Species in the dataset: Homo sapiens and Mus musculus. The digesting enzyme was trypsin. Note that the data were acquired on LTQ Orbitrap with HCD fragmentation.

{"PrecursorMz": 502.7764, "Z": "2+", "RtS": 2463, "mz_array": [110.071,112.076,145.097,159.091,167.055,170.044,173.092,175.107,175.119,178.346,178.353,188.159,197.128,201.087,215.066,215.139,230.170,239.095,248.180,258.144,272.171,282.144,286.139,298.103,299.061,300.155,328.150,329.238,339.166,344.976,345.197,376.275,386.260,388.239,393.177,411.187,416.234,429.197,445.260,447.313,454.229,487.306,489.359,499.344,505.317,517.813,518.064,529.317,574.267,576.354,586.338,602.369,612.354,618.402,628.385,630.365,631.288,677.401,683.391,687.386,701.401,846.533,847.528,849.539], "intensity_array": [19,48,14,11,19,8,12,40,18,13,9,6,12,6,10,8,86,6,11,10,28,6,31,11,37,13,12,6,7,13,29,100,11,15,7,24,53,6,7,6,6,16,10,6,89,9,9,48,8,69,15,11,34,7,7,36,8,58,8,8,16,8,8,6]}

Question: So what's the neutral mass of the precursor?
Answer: Subtract 1.00728 from the m/z and multiply the result by 2: 1003.538 Da.

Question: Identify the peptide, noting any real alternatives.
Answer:
- (+42.01)-SGELEAK(+229.16) [90%]

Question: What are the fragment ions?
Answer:
tag ion: 230.170
b3-18: 298.103
y1: 376.275
b4-18: 411.187
b4: 429.197
y2: 447.313
y3: 576.354